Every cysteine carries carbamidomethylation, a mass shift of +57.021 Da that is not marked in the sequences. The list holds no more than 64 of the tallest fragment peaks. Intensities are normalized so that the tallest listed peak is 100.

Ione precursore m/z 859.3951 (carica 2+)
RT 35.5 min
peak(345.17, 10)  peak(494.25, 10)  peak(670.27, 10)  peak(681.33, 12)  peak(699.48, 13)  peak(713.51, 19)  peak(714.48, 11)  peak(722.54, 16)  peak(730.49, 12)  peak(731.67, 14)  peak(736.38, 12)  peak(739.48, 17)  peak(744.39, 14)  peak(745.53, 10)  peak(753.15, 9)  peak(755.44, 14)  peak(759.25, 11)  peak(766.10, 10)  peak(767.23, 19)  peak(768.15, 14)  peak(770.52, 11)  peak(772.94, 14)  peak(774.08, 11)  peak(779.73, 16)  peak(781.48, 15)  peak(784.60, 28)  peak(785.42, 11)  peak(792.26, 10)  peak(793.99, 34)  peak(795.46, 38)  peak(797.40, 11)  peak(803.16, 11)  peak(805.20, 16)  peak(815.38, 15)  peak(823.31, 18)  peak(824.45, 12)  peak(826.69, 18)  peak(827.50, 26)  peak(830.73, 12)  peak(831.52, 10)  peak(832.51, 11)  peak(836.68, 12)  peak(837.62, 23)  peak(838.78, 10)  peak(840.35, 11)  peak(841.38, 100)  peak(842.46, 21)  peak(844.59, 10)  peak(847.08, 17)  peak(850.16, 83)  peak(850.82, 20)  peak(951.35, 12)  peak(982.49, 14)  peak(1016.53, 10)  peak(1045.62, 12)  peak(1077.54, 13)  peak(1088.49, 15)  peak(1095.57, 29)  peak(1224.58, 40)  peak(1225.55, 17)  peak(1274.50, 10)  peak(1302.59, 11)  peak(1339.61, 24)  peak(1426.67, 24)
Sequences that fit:
1. VGVCTLHGGTLEDSCL (prob. 0.99)
Calculated mass: 1716.7811 Da
Error: -3.2 ppm
Explained intensity: 34%
Bond coverage: 10 of 15
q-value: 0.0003
Observed mass: 1716.776 Da
Specificity: one end was not made by the enzyme
Peak identities: 494.25 [y4], 736.38 [y6 +LE], 951.35 [y9 +GGT], 1088.49 [y10 +H], 1302.59 [y12 +TL], 781.48 [y14 2+ +VC], 767.23 [b7], 982.49 [b10 +GGT], 1095.57 [b11 +L], 1224.58 [b12 +E], 1339.61 [b13 +D], 1426.67 [b14 +S], 793.99 [b15 2+ +C], 1077.54 [b11-H2O], 739.48 [a7], 850.16 [precursor-H2O 2+], 1225.55 [b12 isotope]

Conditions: Experimental condition: run type: standard; material: synthetic tryptic peptide pool. The mass spectrometer used was Orbitrap Fusion ETD, with CID as the fragmentation method. Fragment m/z values are accurate only to about 0.5. The peptides are synthetic standards.